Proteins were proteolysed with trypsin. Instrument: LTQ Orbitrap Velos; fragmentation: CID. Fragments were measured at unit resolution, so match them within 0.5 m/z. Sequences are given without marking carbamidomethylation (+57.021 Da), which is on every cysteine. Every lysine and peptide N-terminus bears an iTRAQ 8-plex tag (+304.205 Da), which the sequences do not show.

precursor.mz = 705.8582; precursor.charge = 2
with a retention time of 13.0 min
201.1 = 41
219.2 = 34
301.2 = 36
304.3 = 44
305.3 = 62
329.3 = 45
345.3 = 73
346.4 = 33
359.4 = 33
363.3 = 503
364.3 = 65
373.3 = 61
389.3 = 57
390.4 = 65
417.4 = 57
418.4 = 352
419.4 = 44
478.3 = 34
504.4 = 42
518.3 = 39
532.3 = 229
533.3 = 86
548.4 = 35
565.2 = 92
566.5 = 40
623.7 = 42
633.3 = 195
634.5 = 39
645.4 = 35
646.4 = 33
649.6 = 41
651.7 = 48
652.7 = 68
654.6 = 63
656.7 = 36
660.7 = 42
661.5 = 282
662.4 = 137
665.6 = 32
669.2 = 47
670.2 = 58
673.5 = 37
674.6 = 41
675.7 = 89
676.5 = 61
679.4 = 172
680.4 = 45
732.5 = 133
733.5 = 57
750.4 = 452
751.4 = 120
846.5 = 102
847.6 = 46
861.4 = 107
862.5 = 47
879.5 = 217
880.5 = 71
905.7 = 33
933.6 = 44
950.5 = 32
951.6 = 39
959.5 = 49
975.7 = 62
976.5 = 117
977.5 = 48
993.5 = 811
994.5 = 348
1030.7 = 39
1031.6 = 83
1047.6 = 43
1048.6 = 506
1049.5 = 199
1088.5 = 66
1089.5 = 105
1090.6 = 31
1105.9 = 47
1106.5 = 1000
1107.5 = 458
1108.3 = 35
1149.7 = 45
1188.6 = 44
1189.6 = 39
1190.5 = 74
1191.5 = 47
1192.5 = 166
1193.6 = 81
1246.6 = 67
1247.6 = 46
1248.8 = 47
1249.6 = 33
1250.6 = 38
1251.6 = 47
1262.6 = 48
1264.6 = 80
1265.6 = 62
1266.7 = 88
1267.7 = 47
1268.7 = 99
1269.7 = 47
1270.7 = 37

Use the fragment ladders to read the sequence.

A precursor at m/z 705.8582 with charge 2+ means a neutral mass of 1409.702 Da.

The y ladder begins at 19.018 (water plus a proton) and is read from the C-terminus:
y ion 363.3: +344.3 = a gap that this step does not resolve
y ion 478.3: +115.0 = D
y ion 565.2: +86.9 = S
y ion 679.4: +114.2 = N
y ion 750.4: +71.0 = A
y ion 879.5: +129.1 = E
y ion 993.5: +114.0 = N
Going from the last y ion to the whole peptide (MH+): 417.2 = L/I with the terminal +304.21

b series, read from the N-terminus, starting from a proton (1.007):
b1 418.4: +417.4 = L/I with the terminal +304.21
b2 532.3: +113.9 = N
b3 661.5: +129.2 = E
b4 732.5: +71.0 = A
b5 846.5: +114.0 = N
b6 933.6: +87.1 = S
b7 1048.6: +115.0 = D
b8 1149.7: +101.1 = T
MH+ minus water minus the last b ion: 243.0 = a gap that could be D + Q, or E + N, or G + W, or R + S

Combined: LNEANSDT[243.0]. These steps give only the mass of each gap. Mass does not tell L from I, so L stands for either.

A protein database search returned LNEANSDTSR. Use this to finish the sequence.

- SR: calculated 243.133, observed 243.0
Total: 1409.705 Da calculated, 1409.702 Da from the precursor.

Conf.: 99%
Assigned peaks: 345.3 = y3-H2O, 363.3 = y3, 364.3 = y3 iso1, 390.4 = a1, 418.4 = b1, 419.4 = b1 iso1, 478.3 = y4, 504.4 = a2, 532.3 = b2, 533.3 = b2 iso1, 548.4 = y5-NH3, 565.2 = y5, 661.5 = b3, 662.4 = b3 iso1, 679.4 = y6, 680.4 = y6 iso1, 732.5 = b4, 750.4 = y7, 751.4 = y7 iso1, 846.5 = b5, 847.6 = b5 iso1, 861.4 = y8-H2O, 879.5 = y8, 880.5 = y8 iso1, 933.6 = b6, 976.5 = y9-NH3, 977.5 = y9-NH3 iso1, 993.5 = y9, 994.5 = y9 iso1, 1031.6 = b7-NH3, 1048.6 = b7, 1049.5 = b7 iso1, 1149.7 = b8